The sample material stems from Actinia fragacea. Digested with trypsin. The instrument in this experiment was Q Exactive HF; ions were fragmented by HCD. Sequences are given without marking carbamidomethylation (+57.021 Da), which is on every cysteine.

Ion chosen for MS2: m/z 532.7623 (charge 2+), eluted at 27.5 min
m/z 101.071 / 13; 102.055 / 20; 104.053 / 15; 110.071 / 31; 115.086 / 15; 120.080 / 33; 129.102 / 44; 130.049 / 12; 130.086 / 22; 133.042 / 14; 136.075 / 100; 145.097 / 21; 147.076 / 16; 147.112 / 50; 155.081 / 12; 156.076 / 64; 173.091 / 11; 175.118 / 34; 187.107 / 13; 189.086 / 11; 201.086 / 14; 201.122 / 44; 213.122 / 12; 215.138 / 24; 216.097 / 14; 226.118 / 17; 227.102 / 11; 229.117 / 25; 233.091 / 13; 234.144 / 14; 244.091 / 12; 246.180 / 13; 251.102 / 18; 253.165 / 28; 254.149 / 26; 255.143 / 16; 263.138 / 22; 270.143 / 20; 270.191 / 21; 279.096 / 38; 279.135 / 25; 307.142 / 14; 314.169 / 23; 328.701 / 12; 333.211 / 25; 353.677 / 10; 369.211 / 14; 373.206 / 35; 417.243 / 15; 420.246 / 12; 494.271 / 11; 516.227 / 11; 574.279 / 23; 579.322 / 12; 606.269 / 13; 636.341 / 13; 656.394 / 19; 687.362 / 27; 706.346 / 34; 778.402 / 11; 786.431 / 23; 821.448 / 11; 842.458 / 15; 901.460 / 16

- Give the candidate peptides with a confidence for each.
    YDVLSNPEK	99%

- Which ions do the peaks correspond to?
  Imm-E	102.055
y1-H2O	129.102
y1-NH3	130.086
Imm-Y	136.075
y1	147.112
a2	251.102
b2	279.096
y3	373.206
y5	574.279
y6	687.362
y7	786.431
y8	901.460

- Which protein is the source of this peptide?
  DnaJ homolog subfamily A member 2-like (LOC116301870, A0A6P8IJI2, Actinia tenebrosa), residues 51 to 59.

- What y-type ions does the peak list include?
  y1, y3, y5, y6, y7 and y8.

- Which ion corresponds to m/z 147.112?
  The ion y1 gives the peak at m/z 147.112; it corresponds to the last residue (K), charge 1+.

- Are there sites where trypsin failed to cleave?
  No site was missed.